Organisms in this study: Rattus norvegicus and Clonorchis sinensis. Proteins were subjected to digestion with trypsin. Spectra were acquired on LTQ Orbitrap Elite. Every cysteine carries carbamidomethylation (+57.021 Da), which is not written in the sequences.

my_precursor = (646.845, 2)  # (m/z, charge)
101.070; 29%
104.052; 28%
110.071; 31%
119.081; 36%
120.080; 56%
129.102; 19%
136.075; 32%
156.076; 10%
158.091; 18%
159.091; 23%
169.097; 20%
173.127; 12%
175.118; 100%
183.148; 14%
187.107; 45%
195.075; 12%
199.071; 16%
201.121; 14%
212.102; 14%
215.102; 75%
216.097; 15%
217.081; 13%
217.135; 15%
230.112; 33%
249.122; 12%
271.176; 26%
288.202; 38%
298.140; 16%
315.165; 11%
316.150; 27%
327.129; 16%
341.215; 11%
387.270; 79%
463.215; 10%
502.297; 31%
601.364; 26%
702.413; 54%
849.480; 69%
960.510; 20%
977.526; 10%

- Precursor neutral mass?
  Mass (neutral) 1291.675 Da, computed as (m/z − 1.00728) × 2.

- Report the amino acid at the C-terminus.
  R, that is, arginine.

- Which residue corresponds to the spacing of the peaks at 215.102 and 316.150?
  The gap amounts to 101.048; the matching residue is threonine (T) at residue mass 101.048.

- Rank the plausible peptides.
  - VDTQFTVDVLR - 99%

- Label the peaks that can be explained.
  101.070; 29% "imm. Q"
104.052; 28% "?"
110.071; 31% "?"
119.081; 36% "?"
120.080; 56% "imm. F"
129.102; 19% "?"
136.075; 32% "?"
156.076; 10% "?"
158.091; 18% "y1-NH3+"
159.091; 23% "?"
169.097; 20% "?"
173.127; 12% "int(TV-CO)"
175.118; 100% "y1+"
183.148; 14% "?"
187.107; 45% "a2+"
195.075; 12% "?"
199.071; 16% "int(DT-H2O)"
201.121; 14% "int(TV)"
212.102; 14% "int(TQ-H2O)"
215.102; 75% "b2+"
216.097; 15% "?"
217.081; 13% "int(DT)"
217.135; 15% "?"
230.112; 33% "int(TQ)"
249.122; 12% "int(FT)"
271.176; 26% "y2-NH3+"
288.202; 38% "y2+"
298.140; 16% "b3-H2O+"
315.165; 11% "?"
316.150; 27% "b3+"
327.129; 16% "?"
341.215; 11% "?"
387.270; 79% "y3+"
463.215; 10% "int(FTVD)"
502.297; 31% "y4+"
601.364; 26% "y5+"
702.413; 54% "y6+"
849.480; 69% "y7+"
960.510; 20% "y8-NH3+"
977.526; 10% "?"